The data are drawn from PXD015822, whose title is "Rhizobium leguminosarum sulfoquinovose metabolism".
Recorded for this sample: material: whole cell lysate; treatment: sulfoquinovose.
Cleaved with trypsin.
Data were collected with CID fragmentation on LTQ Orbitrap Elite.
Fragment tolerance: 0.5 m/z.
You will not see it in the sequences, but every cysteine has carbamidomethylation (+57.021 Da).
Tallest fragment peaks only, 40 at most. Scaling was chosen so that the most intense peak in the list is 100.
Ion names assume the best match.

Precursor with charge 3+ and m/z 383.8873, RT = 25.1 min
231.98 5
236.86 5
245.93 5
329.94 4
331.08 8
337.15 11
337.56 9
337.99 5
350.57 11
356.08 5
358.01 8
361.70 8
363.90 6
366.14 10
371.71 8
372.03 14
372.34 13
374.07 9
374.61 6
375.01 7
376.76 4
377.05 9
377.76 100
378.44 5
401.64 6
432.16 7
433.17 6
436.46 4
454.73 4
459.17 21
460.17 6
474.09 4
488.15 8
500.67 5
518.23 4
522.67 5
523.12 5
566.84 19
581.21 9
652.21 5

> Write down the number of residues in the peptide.
A total of 11 residues.

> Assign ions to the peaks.
- 377.76: parent-H2O+++
- 459.17: y5
- 350.57: y7++
- 337.15: b6-H2O++
- 331.08: y3
- 460.17: y5 isotope
- 454.73: y9++

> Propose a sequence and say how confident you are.
QLAHLQGAVGR
How sure: 0.99
Other candidates: nothing close

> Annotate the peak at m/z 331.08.
The peak at m/z 331.08 belongs to y3, i.e. the last 3 residues (VGR), charge 1+.

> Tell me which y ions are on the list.
y3, y5, y7 and y9.

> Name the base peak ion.
The ion at m/z 377.76 is parent-H2O+++, corresponding to the whole peptide after loss of water.

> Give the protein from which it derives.
Cobaltochelatase subunit CobT (A4U53_22235, A0A179BS23, Rhizobium leguminosarum), residues 348 to 358; it is shared, with other genes numbering 7.